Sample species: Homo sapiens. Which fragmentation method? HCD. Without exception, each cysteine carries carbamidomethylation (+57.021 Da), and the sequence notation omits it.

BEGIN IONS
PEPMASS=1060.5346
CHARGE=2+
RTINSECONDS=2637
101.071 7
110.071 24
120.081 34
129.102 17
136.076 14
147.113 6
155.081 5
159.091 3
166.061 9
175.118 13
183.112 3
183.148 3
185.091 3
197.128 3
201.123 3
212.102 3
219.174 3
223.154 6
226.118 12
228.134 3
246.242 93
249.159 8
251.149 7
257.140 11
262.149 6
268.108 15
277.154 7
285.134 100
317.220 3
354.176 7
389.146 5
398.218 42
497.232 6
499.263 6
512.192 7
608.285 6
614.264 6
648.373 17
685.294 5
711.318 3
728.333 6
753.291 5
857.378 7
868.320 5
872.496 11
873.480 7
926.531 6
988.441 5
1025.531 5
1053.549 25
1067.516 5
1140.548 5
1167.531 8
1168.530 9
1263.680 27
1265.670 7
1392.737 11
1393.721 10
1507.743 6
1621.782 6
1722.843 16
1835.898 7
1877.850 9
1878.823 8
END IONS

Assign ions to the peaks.
y1 +R 175.118
y2 +S 262.149
y8 1053.549
y10 +PI 1263.680
y11 +E 1392.737
y12 +D 1507.743
y13 +N 1621.782
y14 +T 1722.843
y15 +I 1835.898
b2 +FH 285.134
b3 +I 398.218
b4 +T 499.263
b6 +ND 728.333
b7 +E 857.378
b9 +PI 1067.516
b6-NH3 711.318
a2 257.140
int(LS-H2O) 183.112
int(LS) 201.123
int(HI-CO) 223.154
int(HI) 251.149
imm(H) 110.071
imm(F) 120.081
imm(W) 159.091

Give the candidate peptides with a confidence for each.
FHITNDEPIPFWTFLSR
Match confidence: 0.99
Other contenders: -

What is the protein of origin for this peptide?
Sterol-4-alpha-carboxylate 3-dehydrogenase, decarboxylating (NSDHL, Q15738), residues 265 to 281.

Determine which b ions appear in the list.
b2, b3, b4, b6, b7 and b9.

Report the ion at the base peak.
At m/z 285.134 the ion is b2, which denotes the first 2 residues (FH), charge 1+.

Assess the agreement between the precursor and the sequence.
The theoretical m/z is 1060.5336, which gives an error of +0.9 ppm.